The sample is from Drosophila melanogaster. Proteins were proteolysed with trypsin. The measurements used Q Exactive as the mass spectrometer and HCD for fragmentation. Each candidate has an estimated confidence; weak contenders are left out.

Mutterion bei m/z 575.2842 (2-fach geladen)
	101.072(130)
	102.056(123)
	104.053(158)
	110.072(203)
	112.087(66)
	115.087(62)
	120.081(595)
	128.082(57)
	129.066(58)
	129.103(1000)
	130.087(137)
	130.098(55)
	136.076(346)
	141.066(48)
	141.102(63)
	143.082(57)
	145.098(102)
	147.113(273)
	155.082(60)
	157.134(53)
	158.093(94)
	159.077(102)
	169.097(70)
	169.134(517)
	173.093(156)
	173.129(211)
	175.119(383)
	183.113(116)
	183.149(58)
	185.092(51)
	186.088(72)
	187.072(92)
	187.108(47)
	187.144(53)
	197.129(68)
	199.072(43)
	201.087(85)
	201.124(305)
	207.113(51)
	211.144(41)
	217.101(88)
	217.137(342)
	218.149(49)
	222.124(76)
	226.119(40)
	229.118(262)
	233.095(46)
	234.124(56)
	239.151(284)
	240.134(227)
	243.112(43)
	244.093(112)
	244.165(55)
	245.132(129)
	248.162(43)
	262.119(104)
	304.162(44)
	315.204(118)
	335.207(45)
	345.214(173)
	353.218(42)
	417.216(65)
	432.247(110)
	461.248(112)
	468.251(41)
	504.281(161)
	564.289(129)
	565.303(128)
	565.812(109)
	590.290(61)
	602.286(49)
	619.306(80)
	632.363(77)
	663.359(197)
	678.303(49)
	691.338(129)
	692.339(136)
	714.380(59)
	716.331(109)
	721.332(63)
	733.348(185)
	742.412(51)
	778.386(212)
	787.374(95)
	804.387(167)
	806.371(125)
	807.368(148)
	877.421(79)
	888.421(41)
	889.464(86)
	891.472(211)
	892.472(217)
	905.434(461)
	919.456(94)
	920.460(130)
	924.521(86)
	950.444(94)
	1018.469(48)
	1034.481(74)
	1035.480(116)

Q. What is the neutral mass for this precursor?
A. By the relation M = (m/z − 1.00728) × 2, M is 1148.554 Da.

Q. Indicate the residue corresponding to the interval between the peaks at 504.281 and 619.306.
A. The gap is 115.025, which matches aspartate (D), residue mass 115.027.

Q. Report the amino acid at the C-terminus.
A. Arginine [R].

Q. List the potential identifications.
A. LMTANDSLER
Match confidence: very strong, 99%
Next best: nothing close

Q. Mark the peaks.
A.
905.43 → y(8)
175.12 → y(1)
217.14 → a(2)
733.35 → y(6)
804.39 → y(7)
504.28 → y(4)
104.05 → M immonium
245.13 → b(2)
102.06 → E immonium
158.09 → y(1)-NH3
619.31 → y(5)
112.09 → R-NH3 immonium
417.22 → b(4)
1018.47 → y(9)-H2O
304.16 → y(2)

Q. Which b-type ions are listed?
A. b2 and b4.

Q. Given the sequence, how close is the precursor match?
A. Calc. m/z 575.2821, error +3.7 ppm.

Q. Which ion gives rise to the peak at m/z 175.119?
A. The m/z 175.119 peak is y(1), meaning the last residue (R), charge 1+.